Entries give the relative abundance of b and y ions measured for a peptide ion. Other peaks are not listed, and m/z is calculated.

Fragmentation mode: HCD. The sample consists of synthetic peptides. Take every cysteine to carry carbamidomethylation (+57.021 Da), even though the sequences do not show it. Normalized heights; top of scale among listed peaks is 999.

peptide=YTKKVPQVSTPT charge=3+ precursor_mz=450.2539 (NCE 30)
(120.066, 50) <y1>,
(217.118, 999) <y2>,
(265.118, 290) <b2>,
(310.692, 30) <b5++>,
(359.218, 40) <b6++>,
(393.213, 30) <b3>,
(423.248, 170) <b7++>,
(472.782, 200) <b8++>,
(516.298, 150) <b9++>,
(521.308, 70) <b4>,
(566.822, 350) <b10++>,
(620.377, 190) <b5>,
(828.446, 20) <y8>,
(845.488, 50) <b7>,
(944.556, 40) <b8>

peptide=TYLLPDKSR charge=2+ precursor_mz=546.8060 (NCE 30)
(175.119, 40) <y1>,
(262.151, 20) <y2>,
(265.118, 589) <b2>,
(301.666, 120) <y5++>,
(358.208, 50) <y6++>,
(378.202, 410) <b3>,
(390.246, 140) <y3>,
(414.751, 70) <y7++>,
(491.286, 30) <b4>,
(496.282, 70) <y8++>,
(505.273, 20) <y4>,
(602.326, 999) <y5>,
(715.410, 340) <y6>,
(828.494, 470) <y7>,
(991.557, 10) <y8>

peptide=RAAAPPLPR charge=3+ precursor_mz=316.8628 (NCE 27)
(175.119, 80) <y1>,
(234.140, 40) <b5++>,
(241.658, 30) <y4++>,
(272.172, 230) <y2>,
(290.184, 80) <y5++>,
(299.183, 110) <b3>,
(370.220, 999) <b4>,
(385.256, 80) <y3>,
(467.272, 30) <b5>,
(482.309, 689) <y4>,
(579.361, 40) <y5>

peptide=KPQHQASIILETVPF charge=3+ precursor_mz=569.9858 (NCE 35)
(166.086, 60) <y1>,
(263.139, 999) <y2>,
(389.204, 60) <b7++>,
(445.746, 170) <b8++>,
(502.288, 240) <b9++>,
(558.830, 110) <b10++>,
(623.351, 50) <b11++>,
(673.875, 20) <b12++>,
(777.400, 10) <b7>,
(890.484, 50) <b8>,
(1003.568, 60) <b9>,
(1116.652, 10) <b10>

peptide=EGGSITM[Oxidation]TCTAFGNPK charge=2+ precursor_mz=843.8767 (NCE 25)
(147.113, 10) <y1>,
(244.093, 30) <b3>,
(244.166, 410) <y2>,
(331.125, 140) <b4>,
(358.208, 90) <y3>,
(415.230, 280) <y4>,
(444.209, 90) <b5>,
(545.257, 50) <b6>,
(562.298, 210) <y5>,
(571.752, 40) <y10++>,
(622.276, 310) <y11++>,
(633.336, 140) <y6>,
(678.818, 120) <y12++>,
(692.292, 50) <b7>,
(722.334, 60) <y13++>,
(734.383, 180) <y7>,
(750.845, 60) <y14++>,
(779.355, 60) <y15++>,
(793.340, 40) <b8>,
(894.414, 350) <y8>,
(995.461, 559) <y9>,
(1054.418, 10) <b10>,
(1125.455, 30) <b11>,
(1142.497, 410) <y10>,
(1243.545, 999) <y11>,
(1272.524, 40) <b12>,
(1329.545, 10) <b13>,
(1356.629, 100) <y12>,
(1443.588, 70) <b14>

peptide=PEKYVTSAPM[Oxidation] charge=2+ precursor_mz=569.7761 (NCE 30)
(166.053, 90) <y1>,
(227.103, 50) <b2>,
(263.106, 999) <y2>,
(334.143, 80) <y3>,
(355.198, 70) <b3>,
(518.261, 50) <b4>,
(522.223, 20) <y5>,
(617.329, 60) <b5>,
(718.377, 40) <b6>,
(805.409, 30) <b7>,
(876.446, 170) <b8>,
(912.450, 10) <y8>

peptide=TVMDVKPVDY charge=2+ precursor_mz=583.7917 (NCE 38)
(182.081, 330) <y1>,
(201.123, 799) <b2>,
(297.108, 250) <y2>,
(332.164, 30) <b3>,
(396.177, 50) <y3>,
(447.191, 90) <b4>,
(493.229, 999) <y4>,
(546.259, 30) <b5>,
(621.324, 330) <y5>,
(720.393, 130) <y6>,
(771.407, 40) <b7>,
(835.420, 160) <y7>,
(966.460, 140) <y8>

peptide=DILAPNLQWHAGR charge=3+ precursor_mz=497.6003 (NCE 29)
(175.119, 10) <y1>,
(229.118, 280) <b2>,
(232.140, 30) <y2>,
(303.178, 60) <y3>,
(342.202, 120) <b3>,
(413.239, 20) <b4>,
(434.233, 40) <y7++>,
(440.236, 110) <y4>,
(491.254, 80) <y8++>,
(539.781, 999) <y9++>,
(575.299, 280) <y10++>,
(626.316, 160) <y5>,
(631.841, 90) <y11++>,
(754.374, 110) <y6>,
(867.458, 90) <y7>,
(981.501, 60) <y8>,
(1078.554, 60) <y9>

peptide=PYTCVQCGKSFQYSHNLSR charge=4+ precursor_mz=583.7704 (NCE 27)
(175.119, 49) <y1>,
(261.123, 219) <b2>,
(313.672, 97) <y5++>,
(357.188, 49) <y6++>,
(362.171, 49) <b3>,
(375.235, 49) <y3>,
(438.720, 49) <y7++>,
(489.278, 171) <y4>,
(522.202, 49) <b4>,
(528.584, 24) <y13+++>,
(571.271, 49) <y14+++>,
(576.283, 49) <y9++>,
(604.293, 49) <y15+++>,
(619.799, 146) <y10++>,
(621.270, 49) <b5>,
(626.337, 146) <y5>,
(657.637, 268) <y16+++>,
(683.847, 49) <y11++>,
(691.319, 999) <y17+++>,
(712.357, 146) <y12++>,
(713.369, 97) <y6>,
(745.674, 366) <y18+++>,
(749.329, 49) <b6>,
(792.373, 195) <y13++>,
(856.402, 195) <y14++>,
(876.432, 97) <y7>,
(905.936, 195) <y15++>,
(985.952, 73) <y16++>,
(1004.491, 24) <y8>

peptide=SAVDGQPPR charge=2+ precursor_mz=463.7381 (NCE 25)
(159.076, 400) <b2>,
(175.119, 110) <y1>,
(258.145, 170) <b3>,
(369.224, 599) <y3>,
(373.172, 90) <b4>,
(384.704, 290) <y7++>,
(497.283, 70) <y4>,
(554.305, 470) <y5>,
(558.252, 60) <b6>,
(669.331, 999) <y6>,
(768.400, 500) <y7>

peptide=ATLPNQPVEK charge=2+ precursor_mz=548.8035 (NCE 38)
(147.113, 100) <y1>,
(173.092, 200) <b2>,
(276.155, 200) <y2>,
(375.224, 60) <y3>,
(406.219, 330) <y7++>,
(462.761, 10) <y8++>,
(472.277, 999) <y4>,
(600.335, 70) <y5>,
(714.378, 270) <y6>,
(811.431, 599) <y7>,
(924.515, 40) <y8>

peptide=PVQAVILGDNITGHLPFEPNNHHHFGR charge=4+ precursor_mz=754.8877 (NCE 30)
(175.119, 60) <y1>,
(197.128, 330) <b2>,
(232.140, 40) <y2>,
(325.187, 470) <b3>,
(327.167, 120) <y5++>,
(379.209, 130) <y3>,
(395.696, 40) <y6++>,
(396.224, 470) <b4>,
(495.293, 280) <b5>,
(516.268, 240) <y4>,
(558.266, 460) <y9++>,
(608.377, 170) <b6>,
(622.787, 40) <y10++>,
(632.972, 40) <y16+++>,
(653.327, 210) <y5>,
(708.681, 140) <y18+++>,
(721.461, 50) <b7>,
(744.848, 999) <y12++>,
(747.023, 60) <y19+++>,
(766.030, 410) <y20+++>,
(790.386, 50) <y6>,
(801.390, 200) <y13++>,
(803.725, 490) <y21+++>,
(841.419, 390) <y22+++>,
(869.919, 170) <y14++>,
(874.442, 70) <y23+++>,
(898.121, 70) <y24+++>,
(898.430, 370) <y15++>,
(948.954, 350) <y16++>,
(1005.496, 60) <y17++>,
(1062.517, 120) <y18++>,
(1115.524, 200) <y9>,
(1120.031, 50) <y19++>,
(1148.541, 440) <y20++>,
(1205.083, 240) <y21++>,
(1261.625, 130) <y22++>,
(1488.688, 230) <y12>

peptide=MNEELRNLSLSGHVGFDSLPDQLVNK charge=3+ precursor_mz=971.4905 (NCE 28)
(147.113, 133) <y1>,
(246.091, 67) <b2>,
(261.156, 666) <y2>,
(360.224, 266) <y3>,
(473.308, 100) <y4>,
(504.176, 33) <b4>,
(601.367, 200) <y5>,
(716.378, 33) <y13++>,
(741.362, 999) <b13++>,
(773.361, 67) <b6>,
(784.907, 100) <y14++>,
(790.896, 400) <b14++>,
(813.446, 699) <y7>,
(819.407, 266) <b15++>,
(856.934, 67) <y16++>,
(892.941, 166) <b16++>,
(926.531, 67) <y8>,
(950.455, 433) <b17++>,
(993.971, 300) <b18++>,
(1000.488, 67) <b8>,
(1013.563, 200) <y9>,
(1050.513, 566) <b19++>,
(1087.520, 100) <b9>,
(1128.589, 200) <y10>,
(1156.552, 266) <b21++>,
(1200.604, 166) <b10>,
(1220.582, 466) <b22++>,
(1275.658, 133) <y11>,
(1277.124, 200) <b23++>,
(1287.636, 166) <b11>,
(1326.658, 166) <b24++>,
(1332.679, 633) <y12>,
(1344.658, 533) <b12>,
(1431.748, 266) <y13>,
(1481.717, 133) <b13>,
(1580.785, 67) <b14>

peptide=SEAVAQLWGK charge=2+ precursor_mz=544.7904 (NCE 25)
(147.113, 30) <y1>,
(204.134, 210) <y2>,
(217.082, 999) <b2>,
(288.119, 829) <b3>,
(351.700, 20) <y6++>,
(387.187, 210) <b4>,
(390.214, 200) <y3>,
(401.235, 20) <y7++>,
(436.753, 70) <y8++>,
(458.225, 50) <b5>,
(501.274, 10) <y9++>,
(503.298, 130) <y4>,
(586.283, 20) <b6>,
(631.356, 180) <y5>,
(699.367, 40) <b7>,
(702.393, 999) <y6>,
(801.462, 420) <y7>,
(872.499, 869) <y8>,
(885.446, 30) <b8>